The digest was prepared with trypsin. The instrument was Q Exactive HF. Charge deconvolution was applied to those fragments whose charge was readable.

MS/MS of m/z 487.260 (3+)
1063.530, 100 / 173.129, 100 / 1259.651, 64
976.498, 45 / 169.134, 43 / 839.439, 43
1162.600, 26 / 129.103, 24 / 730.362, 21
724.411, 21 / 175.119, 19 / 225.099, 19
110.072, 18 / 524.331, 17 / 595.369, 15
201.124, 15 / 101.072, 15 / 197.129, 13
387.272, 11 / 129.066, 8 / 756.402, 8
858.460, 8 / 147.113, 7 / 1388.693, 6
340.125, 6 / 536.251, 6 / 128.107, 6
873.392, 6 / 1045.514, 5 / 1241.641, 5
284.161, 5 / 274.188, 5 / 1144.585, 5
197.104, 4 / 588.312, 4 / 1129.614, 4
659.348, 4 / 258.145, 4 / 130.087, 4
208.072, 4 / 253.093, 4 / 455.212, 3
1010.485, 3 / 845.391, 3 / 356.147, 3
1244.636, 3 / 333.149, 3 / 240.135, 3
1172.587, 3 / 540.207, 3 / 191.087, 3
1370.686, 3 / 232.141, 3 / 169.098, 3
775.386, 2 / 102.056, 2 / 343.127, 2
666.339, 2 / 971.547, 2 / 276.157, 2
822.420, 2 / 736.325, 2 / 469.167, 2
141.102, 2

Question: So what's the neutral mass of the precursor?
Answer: In daltons, 1458.758, from (m/z − 1.00728) × 3.

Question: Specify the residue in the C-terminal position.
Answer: Arginine, i.e. R.

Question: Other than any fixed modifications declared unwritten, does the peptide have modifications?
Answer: No, none.

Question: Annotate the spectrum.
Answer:
mz,ion
175.119,y1+ +R
274.188,y2+ +V
387.272,y3+ +L
524.331,y4+ +H
595.369,y5+ +A
724.411,y6+ +E
839.439,y7+ +D
976.498,y8+ +H
1063.530,y9+ +S
1162.600,y10+ +V
1259.651,y11+ +P
201.124,b2+ +TV
822.420,y7-NH3+
1045.514,y9-H2O+
1144.585,y10-H2O+
1241.641,y11-H2O+
173.129,a2+
169.134,internal VP-CO
197.104,internal SH-CO
197.129,internal VP
225.099,internal SH
253.093,internal HD
284.161,internal PVS
340.125,internal SHD
469.167,internal SHDE
536.251,internal PVSHD
102.056,Imm-E
110.072,Imm-H

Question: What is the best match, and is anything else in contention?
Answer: TVPVSHDEAHLVR, probability 99%

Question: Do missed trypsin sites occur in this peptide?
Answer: It has none.

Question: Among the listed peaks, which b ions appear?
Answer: b2.

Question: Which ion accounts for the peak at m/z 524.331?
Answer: m/z 524.331 is assigned as y4+, that is, the last 4 residues (HLVR), charge 1+.